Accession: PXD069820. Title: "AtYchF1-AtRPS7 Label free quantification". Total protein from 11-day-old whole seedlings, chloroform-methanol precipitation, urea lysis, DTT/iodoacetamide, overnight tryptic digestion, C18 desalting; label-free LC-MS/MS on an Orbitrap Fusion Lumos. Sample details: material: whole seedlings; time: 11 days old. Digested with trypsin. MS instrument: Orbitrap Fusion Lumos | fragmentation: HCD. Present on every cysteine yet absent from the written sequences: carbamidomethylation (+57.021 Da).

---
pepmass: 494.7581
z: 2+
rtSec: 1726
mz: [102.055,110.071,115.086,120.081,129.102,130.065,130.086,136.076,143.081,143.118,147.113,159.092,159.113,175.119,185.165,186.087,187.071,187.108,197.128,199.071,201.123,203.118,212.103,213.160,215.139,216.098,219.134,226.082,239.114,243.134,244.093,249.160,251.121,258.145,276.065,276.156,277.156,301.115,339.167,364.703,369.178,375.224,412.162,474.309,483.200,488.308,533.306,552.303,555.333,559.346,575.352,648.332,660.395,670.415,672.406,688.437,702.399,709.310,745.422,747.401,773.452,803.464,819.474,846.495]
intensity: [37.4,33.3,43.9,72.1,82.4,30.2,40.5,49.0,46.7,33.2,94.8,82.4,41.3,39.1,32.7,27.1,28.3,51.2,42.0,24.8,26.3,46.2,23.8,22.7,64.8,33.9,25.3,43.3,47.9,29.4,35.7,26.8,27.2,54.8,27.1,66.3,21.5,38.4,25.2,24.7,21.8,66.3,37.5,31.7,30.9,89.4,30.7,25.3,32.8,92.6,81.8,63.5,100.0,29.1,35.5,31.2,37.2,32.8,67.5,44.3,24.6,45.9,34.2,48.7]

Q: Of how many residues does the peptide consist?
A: Residue count: 8.

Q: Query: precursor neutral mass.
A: 987.502 Da = 2 × (m/z − 1.00728).

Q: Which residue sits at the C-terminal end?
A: K, lysine.

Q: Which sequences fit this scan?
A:
#1 ENWALVEK 99%

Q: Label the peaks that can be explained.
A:
m/z 147.11: y1
m/z 559.35: y5
m/z 488.31: y4
m/z 129.10: y1-H2O
m/z 159.09: Imm-W
m/z 745.42: y6
m/z 276.16: y2
m/z 375.22: y3
m/z 258.15: y2-H2O
m/z 226.08: b2-H2O
m/z 130.09: y1-NH3
m/z 412.16: b3-H2O
m/z 102.06: a1
m/z 244.09: b2
m/z 216.10: a2
m/z 483.20: b4-H2O
m/z 364.70: y6-NH3 2+

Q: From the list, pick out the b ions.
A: b2.